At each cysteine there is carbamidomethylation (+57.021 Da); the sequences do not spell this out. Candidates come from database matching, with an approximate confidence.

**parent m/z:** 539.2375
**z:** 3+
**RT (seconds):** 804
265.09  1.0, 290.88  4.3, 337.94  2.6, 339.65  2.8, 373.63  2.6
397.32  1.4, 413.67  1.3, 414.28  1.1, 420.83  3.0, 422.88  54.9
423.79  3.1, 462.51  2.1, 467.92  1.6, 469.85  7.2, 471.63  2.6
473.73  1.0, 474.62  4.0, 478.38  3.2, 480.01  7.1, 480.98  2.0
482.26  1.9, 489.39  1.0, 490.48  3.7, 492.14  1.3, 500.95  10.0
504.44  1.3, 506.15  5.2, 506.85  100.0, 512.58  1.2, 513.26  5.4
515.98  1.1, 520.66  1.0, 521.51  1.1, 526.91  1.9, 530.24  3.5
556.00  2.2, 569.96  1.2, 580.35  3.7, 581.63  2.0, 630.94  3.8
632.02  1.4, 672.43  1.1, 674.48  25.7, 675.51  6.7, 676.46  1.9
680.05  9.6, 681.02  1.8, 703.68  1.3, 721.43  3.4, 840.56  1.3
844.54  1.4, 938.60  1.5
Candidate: no peptide assigned
Measured neutral mass: 1614.691 Da

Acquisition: The material is from Mus musculus. Recorded for this sample: material: heart; extract: phosphopeptide enrichment (Fe-IMAC); method: LTQ Orbitrap Velos, CID ion trap MS/MS. Protease: trypsin. For these spectra the fragmentation method was CID. MS2 resolution: low (0.5 m/z tolerance).